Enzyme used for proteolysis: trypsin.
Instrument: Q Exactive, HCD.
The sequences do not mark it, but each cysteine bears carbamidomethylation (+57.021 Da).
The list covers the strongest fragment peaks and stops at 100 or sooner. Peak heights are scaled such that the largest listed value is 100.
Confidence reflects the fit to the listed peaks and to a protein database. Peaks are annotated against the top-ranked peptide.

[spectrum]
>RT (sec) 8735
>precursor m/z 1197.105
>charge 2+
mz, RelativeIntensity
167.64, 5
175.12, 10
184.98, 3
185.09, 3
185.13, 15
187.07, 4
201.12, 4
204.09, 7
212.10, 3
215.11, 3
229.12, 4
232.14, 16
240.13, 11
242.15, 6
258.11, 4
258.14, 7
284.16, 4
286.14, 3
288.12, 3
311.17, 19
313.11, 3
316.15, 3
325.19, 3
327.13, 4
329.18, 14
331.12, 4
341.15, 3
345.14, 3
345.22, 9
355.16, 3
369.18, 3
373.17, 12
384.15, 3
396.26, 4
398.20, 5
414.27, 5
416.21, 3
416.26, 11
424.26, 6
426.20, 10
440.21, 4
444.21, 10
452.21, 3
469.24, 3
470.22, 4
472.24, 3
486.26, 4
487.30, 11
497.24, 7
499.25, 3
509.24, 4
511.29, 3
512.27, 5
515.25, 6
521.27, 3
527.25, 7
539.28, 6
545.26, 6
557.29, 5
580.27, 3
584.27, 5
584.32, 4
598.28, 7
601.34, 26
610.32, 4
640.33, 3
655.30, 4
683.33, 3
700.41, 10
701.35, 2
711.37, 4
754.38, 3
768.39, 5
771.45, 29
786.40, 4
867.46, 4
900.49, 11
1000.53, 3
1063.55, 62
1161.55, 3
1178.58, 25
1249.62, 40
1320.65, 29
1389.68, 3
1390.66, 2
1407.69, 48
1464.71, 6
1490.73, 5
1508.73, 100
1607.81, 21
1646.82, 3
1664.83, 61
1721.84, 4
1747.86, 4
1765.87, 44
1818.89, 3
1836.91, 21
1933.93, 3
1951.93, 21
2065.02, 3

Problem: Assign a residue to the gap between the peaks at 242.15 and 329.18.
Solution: The residue matching the gap of 87.03 is serine (S), residue mass 87.03.

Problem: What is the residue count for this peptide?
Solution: 25 residues long.

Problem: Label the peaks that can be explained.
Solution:
175.12: y1
185.13: b2
187.07: internal-DA
201.12: internal-SI
215.11: y2-NH3
229.12: internal-ID
232.14: y2
240.13: internal-IGS-H2O
242.15: b3
258.11: internal-AAD
258.14: internal-IGS
288.12: internal-DAT
311.17: b4-H2O
316.15: internal-SID
329.18: b4
345.14: internal-DATG
345.22: y3
373.17: internal-GSID
416.26: y4
424.26: b5-H2O
487.30: y5
539.28: b6-H2O
557.29: b6
584.32: y6-NH3
601.34: y6
610.32: b7-H2O
700.41: y7
711.37: b8-H2O
768.39: b9-H2O
771.45: y8
786.40: b9
867.46: b10-H2O
900.49: y9
1063.55: y10
1161.55: y11-NH3
1178.58: y11
1249.62: y12
1320.65: y13
1389.68: y14-H2O
1390.66: y14-NH3
1407.69: y14
1490.73: y15-H2O
1508.73: y15
1607.81: y16
1646.82: y17-H2O
1664.83: y17
1747.86: y18-H2O
1765.87: y18
1818.89: y19-H2O
1836.91: y19
1933.93: y20-H2O
1951.93: y20
2065.02: y21

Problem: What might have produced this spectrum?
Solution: AIGSIDATGVTSAADYEAVNAAIGR
Chance of being right: 99%
Runners-up: none found

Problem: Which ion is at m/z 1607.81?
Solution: The ion y16 gives the peak at m/z 1607.81; it corresponds to the last 16 residues (VTSAADYEAVNAAIGR), charge 1+.

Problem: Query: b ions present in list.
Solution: b2, b3, b4, b6 and b9.

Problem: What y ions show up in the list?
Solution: y1, y2, y3, y4, y5, y6, y7, y8, y9, y10, y11, y12, y13, y14, y15, y16, y17, y18, y19, y20 and y21.

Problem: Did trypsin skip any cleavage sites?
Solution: No site was missed.